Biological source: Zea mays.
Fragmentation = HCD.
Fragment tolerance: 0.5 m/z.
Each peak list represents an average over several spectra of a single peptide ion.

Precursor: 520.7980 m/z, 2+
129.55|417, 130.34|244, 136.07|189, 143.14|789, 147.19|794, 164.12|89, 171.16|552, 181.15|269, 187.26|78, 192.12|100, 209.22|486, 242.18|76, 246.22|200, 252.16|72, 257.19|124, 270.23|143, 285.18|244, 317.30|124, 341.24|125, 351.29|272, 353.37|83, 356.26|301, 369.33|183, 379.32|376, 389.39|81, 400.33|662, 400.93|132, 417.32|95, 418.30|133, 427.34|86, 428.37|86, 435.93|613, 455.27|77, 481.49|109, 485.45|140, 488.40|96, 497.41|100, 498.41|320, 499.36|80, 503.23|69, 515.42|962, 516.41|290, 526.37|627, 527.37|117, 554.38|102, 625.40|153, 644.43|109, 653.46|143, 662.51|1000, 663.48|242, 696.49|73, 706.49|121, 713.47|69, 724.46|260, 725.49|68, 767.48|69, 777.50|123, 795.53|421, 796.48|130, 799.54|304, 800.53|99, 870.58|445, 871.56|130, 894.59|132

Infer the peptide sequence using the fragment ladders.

The uncharged mass of the precursor at m/z 520.7980 (2+) is 1039.581 Da.

From the C-terminus, the y series, with water plus one proton (19.018) as its origin:
y1 147.19: +128.17 = K/Q
y2 246.22: +99.03 = V
y3 317.30: +71.08 = A
y4 418.30: +101.00 = T
y5 515.42: +97.12 = P
y6 662.51: +147.09 = F
y7 799.54: +137.03 = H
y8 870.58: +71.04 = A
From the last y ion to the intact peptide (MH+): 170.01 = a gap that could be A + V, or G + L/I

b series from the N-terminal end, starting value H+ (1.007):
b2 171.16: +170.15 = a gap that could be A + V, or G + L/I
b3 242.18: +71.02 = A
b4 379.32: +137.14 = H
b5 526.37: +147.05 = F
b7 724.46: +198.09 = a gap that could be P + T, or V + V
b8 795.53: +71.07 = A
b9 894.59: +99.06 = V
Last b -> MH+ - H2O (whole peptide): 127.99 = K/Q

These steps get as far as <gap 170.15>AHFPTAV(K/Q), leaving the gaps open.

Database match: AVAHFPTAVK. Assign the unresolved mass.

- AV: calculated 170.106, observed 170.15
Whole peptide: calculated 1039.581 Da, measured 1039.581.

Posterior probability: 0.99
Identified fragments: 147.19 -> y(1)+, 246.22 -> y(2)+, 317.30 -> y(3)+, 418.30 -> y(4)+, 515.42 -> y(5)+, 662.51 -> y(6)+, 799.54 -> y(7)+, 870.58 -> y(8)+, 435.93 -> y(8)++, 485.45 -> y(9)++, 171.16 -> b(2)+, 242.18 -> b(3)+, 379.32 -> b(4)+, 526.37 -> b(5)+, 724.46 -> b(7)+, 795.53 -> b(8)+, 894.59 -> b(9)+, 497.41 -> y(5)-H2O+, 644.43 -> y(6)-H2O+, 706.49 -> b(7)-H2O+, 777.50 -> b(8)-H2O+, 143.14 -> a(2)+, 351.29 -> a(4)+, 696.49 -> a(7)+, 767.48 -> a(8)+, 400.33 -> y(7)++ or y(4)-H2O+, 516.41 -> y(5)+ iso1, 527.37 -> b(5)+ iso1, 663.48 -> y(6)+ iso1, 725.49 -> b(7)+ iso1, 796.48 -> b(8)+ iso1, 800.53 -> y(7)+ iso1, 871.56 -> y(8)+ iso1